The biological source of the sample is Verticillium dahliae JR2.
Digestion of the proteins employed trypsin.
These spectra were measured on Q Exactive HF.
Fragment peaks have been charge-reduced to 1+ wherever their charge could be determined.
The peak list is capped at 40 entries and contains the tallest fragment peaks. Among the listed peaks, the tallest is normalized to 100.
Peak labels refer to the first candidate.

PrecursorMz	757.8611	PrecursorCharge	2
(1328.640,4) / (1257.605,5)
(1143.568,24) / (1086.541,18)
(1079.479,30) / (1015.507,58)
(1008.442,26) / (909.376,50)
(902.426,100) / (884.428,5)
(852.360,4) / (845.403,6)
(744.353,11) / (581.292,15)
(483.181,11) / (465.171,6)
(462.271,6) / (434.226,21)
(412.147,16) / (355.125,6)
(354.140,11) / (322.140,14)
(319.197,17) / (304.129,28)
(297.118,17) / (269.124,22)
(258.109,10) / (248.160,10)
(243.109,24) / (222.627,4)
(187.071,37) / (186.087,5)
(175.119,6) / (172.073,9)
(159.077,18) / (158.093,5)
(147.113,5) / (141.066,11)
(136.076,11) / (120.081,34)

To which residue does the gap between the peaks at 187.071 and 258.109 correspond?
The residue matching the gap of 71.038 is alanine (A), residue mass 71.037.

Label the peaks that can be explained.
902.426 = y(8)+; 1015.507 = y(9)+; 187.071 = b(2)+; 120.081 = immonium F; 304.129 = internal-GTY-H2O; 1143.568 = y(11)+; 243.109 = internal-ANG; 434.226 = y(4)+; 159.077 = a(2)+; 1086.541 = y(10)+; 319.197 = y(3)+; 412.147 = b(5)-NH3+; 581.292 = y(5)+; 322.140 = internal-GTY; 136.076 = immonium Y; 354.140 = b(4)-H2O+; 744.353 = y(6)+; 483.181 = b(6)-NH3+; 258.109 = b(3)+; 248.160 = y(2)+; 172.073 = internal-NG; 845.403 = y(7)+; 355.125 = b(4)-NH3+; 1257.605 = y(12)+; 186.087 = internal-AN; 147.113 = y(1)+; 158.093 = internal-AN-CO; 1328.640 = y(13)+

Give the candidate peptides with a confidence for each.
GEANGAIGTYFDATK, probability 99%